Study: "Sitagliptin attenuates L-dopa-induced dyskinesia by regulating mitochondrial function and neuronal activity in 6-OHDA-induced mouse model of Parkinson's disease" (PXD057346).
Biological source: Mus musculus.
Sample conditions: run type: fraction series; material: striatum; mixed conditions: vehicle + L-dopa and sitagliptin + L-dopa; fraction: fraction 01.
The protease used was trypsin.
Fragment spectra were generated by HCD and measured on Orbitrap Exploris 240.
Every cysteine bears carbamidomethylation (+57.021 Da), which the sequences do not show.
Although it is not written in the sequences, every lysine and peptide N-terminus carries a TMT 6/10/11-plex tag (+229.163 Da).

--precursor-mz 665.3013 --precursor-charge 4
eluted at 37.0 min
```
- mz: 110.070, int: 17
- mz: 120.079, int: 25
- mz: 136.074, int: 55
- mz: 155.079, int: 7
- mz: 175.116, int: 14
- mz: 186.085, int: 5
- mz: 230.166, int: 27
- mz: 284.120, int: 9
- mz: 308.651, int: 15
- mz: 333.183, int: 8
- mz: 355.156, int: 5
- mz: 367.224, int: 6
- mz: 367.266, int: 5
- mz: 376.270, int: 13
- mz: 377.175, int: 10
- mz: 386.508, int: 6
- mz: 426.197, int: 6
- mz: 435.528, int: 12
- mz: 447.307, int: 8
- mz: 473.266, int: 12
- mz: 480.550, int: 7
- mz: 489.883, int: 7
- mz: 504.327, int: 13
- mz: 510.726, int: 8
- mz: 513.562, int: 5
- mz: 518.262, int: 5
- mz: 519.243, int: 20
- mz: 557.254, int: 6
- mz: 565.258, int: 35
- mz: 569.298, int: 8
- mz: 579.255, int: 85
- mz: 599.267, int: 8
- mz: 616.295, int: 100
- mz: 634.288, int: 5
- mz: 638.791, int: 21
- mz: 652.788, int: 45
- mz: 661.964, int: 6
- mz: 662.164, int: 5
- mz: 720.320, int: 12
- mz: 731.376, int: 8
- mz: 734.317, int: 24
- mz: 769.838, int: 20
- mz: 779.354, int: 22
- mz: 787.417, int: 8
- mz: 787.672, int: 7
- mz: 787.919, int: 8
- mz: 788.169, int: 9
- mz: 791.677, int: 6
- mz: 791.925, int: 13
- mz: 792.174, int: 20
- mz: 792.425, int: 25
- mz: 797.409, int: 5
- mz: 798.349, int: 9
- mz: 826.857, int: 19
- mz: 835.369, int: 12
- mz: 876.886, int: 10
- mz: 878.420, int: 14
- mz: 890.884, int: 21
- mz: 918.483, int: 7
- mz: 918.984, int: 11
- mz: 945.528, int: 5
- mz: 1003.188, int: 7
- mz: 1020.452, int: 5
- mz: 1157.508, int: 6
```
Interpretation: TREN[Deamidated]ECHFYAGGQVYPGEASR
Estimated probability: 0.95
Modified residues: deamidation on N4 | Elemental formula: C111[13C]4H169N32[15N]O38S | Precursor error: -13.9 ppm | Backbone bonds with an ion: 14 of 20 | Neutral mass: 2657.176 Da
Peak labels: 110.070 [imm. H]; 120.079 [imm. F]; 136.074 [imm. Y]; 155.079 [int. PG]; 175.116 [y1]; 186.085 [int. GQ]; 230.166 [cleaved tag]; 284.120 [int. PGE]; 308.651 [y6^2]; 333.183 [y3]; 355.156 [int. PGEA]; 386.508 [b7^3]; 435.528 [b8^3]; 489.883 [b9^3]; 510.726 [b6^2]; 513.562 [b10^3]; 519.243 [y5]; 579.255 [b7^2]; 599.267 [y6-NH3]; 616.295 [y6]; 652.788 [b8^2]; 731.376 [b4]; 734.317 [b9^2]; 769.838 [b10^2]; 779.354 [y7]; 798.349 [b11^2]; 826.857 [b12^2]; 878.420 [y8]; 890.884 [b13^2]; 1020.452 [b6]; 1157.508 [b7]